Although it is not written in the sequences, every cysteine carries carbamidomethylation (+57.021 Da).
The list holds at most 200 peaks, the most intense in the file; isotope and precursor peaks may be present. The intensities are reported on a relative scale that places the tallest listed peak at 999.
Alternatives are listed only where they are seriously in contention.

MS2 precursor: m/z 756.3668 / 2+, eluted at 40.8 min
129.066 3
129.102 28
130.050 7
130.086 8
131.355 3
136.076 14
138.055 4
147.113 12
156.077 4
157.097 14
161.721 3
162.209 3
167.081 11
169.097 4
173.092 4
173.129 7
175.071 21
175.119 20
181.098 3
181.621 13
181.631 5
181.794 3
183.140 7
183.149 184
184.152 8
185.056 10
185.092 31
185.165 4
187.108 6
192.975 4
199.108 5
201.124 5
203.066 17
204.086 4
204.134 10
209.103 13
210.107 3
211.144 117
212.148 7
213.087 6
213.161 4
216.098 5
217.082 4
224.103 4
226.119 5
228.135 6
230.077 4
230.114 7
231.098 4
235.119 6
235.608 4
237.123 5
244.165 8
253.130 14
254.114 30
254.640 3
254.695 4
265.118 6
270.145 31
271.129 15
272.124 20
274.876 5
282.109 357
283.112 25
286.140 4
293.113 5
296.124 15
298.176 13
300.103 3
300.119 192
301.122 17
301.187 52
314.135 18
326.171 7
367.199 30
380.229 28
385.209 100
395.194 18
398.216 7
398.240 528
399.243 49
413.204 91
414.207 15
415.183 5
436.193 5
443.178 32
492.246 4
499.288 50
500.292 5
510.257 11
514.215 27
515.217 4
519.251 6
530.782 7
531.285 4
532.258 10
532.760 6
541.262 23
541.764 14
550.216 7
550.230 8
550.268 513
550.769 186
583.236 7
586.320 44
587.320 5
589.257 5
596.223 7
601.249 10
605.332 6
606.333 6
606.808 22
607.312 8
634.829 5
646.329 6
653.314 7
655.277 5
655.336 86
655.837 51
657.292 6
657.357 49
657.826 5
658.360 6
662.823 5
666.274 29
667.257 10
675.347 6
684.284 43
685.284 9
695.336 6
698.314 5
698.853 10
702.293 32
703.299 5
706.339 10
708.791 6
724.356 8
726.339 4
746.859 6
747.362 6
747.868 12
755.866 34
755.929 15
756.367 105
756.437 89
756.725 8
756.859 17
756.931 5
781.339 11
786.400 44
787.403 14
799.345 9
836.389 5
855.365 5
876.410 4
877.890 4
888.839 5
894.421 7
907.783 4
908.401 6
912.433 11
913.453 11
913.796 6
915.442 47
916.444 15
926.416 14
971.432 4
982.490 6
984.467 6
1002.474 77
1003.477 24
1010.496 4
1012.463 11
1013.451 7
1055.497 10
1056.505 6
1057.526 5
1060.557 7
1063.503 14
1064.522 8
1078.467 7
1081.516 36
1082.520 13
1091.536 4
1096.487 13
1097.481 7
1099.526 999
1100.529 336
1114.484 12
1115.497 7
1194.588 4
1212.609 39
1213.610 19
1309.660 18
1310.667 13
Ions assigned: [(129.102, "y1-H2O"), (130.086, "y1-NH3"), (147.113, "y1"), (157.097, "internal SP-CO"), (167.081, "internal SP-H2O"), (175.071, "a2"), (181.098, "internal TP-H2O"), (183.149, "internal PL-CO"), (184.152, "internal PL-CO M+1"), (185.056, "b2-H2O"), (185.092, "internal SP"), (187.108, "y2-NH3"), (199.108, "internal TP"), (203.066, "b2"), (204.134, "y2"), (211.144, "internal PL"), (212.148, "internal PL M+1"), (217.082, "internal SE"), (272.124, "a3"), (282.109, "b3-H2O"), (283.112, "b3-H2O M+1"), (286.140, "internal STP"), (296.124, "internal PSE-H2O"), (298.176, "internal SPL"), (300.119, "b3"), (301.122, "b3 M+1"), (301.187, "y3"), (314.135, "internal PSE"), (380.229, "y4-H2O"), (385.209, "a4"), (395.194, "b4-H2O"), (398.240, "y4"), (399.243, "y4 M+1"), (413.204, "b4"), (414.207, "b4 M+1"), (443.178, "internal PSEE"), (492.246, "b5-H2O"), (499.288, "y5"), (500.292, "y5 M+1"), (510.257, "b5"), (514.215, "internal PSEEA"), (515.217, "internal PSEEA M+1"), (541.262, "y11-H2O++"), (541.764, "y11-H2O++ M+1"), (550.268, "y11++"), (550.769, "y11++ M+1"), (586.320, "y6"), (587.320, "y6 M+1"), (601.249, "internal PSEEAS"), (606.808, "y12++"), (607.312, "y12++ M+1"), (646.329, "y13-H2O++"), (653.314, "internal PLPSEE"), (655.336, "y13++"), (655.837, "y13++ M+1"), (657.357, "y7"), (658.360, "y7 M+1"), (698.853, "y14++"), (747.362, "precursor-H2O++"), (756.367, "precursor++"), (786.400, "y8"), (787.403, "y8 M+1"), (908.401, "b9-H2O"), (915.442, "y9"), (916.444, "y9 M+1"), (926.416, "b9"), (984.467, "y10-H2O"), (1002.474, "y10"), (1003.477, "y10 M+1"), (1013.451, "b10"), (1081.516, "y11-H2O"), (1082.520, "y11-H2O M+1"), (1096.487, "b11-H2O"), (1097.481, "b11-H2O M+1"), (1099.526, "y11"), (1100.529, "y11 M+1"), (1114.484, "b11"), (1115.497, "b11 M+1"), (1212.609, "y12"), (1213.610, "y12 M+1"), (1309.660, "y13"), (1310.667, "y13 M+1")]
Top hit: DSPLPSEEASTPPGK
Certainty: 0.99
Modifications: none; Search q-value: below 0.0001; From protein: Transmembrane protein 115 (Tmem115, G3H8B8); Location: 319-333; Stretches of unproven order: none

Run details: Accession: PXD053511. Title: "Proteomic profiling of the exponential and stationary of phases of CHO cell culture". The biological source of the sample is Cricetulus griseus. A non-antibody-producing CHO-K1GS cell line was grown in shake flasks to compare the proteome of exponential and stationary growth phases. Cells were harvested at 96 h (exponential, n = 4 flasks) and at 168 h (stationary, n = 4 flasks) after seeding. The sample: strain: CHO-K1GS (non-antibody producing); material: cell pellet; medium: CD FortiCHO with 4 mM L-glutamine; treatment: cycloheximide before harvest; dose: 100 µg/ml for 5 min; time: 96 h (exponential phase). The proteins had been digested by trypsin. Spectra were acquired by HCD fragmentation; the instrument was Orbitrap Eclipse.